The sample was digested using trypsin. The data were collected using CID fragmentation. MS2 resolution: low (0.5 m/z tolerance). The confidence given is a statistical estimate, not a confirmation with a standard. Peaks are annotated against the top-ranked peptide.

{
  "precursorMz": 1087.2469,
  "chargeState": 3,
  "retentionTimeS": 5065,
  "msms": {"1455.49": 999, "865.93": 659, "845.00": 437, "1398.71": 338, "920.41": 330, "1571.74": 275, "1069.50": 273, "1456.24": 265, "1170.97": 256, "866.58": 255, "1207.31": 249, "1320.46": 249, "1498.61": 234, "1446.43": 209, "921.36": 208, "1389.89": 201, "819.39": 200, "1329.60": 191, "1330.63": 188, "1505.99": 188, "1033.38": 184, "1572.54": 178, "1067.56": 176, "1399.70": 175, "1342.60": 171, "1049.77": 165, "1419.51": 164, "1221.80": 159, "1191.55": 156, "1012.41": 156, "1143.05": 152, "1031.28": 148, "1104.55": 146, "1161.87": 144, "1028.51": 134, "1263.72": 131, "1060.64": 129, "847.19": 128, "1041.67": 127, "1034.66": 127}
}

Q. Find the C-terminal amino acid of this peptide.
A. K (lysine).

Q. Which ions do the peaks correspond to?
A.
819.39  y7
920.41  y8 +T
1033.38  y9 +I
1191.55  y11 +TG
845.00  y16(2+)
1143.05  y21(2+)
1207.31  y22(2+) +K
1263.72  y23(2+) +I
1320.46  y24(2+) +I
1104.55  b10
1329.60  b12 +PQ
1571.74  b14 +IE
1342.60  b25(2+)
1398.71  b26(2+) +L
1455.49  b27(2+) +I
1505.99  b28(2+) +T
1069.50  y20-H2O(2+)
1389.89  b26-H2O(2+)
1446.43  b27-H2O(2+)
921.36  y8 isotope
1330.63  b12 isotope

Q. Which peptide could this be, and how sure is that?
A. EAFSSVIIKEPQIEPTADLTGITNQLITCK 99%

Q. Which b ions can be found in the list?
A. b10, b12, b14, b25, b26, b27 and b28.

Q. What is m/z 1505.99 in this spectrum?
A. The ion b28(2+) gives the peak at m/z 1505.99; it corresponds to the first 28 residues (EAFSSVIIKEPQIEPTADLTGITNQLIT), charge 2+.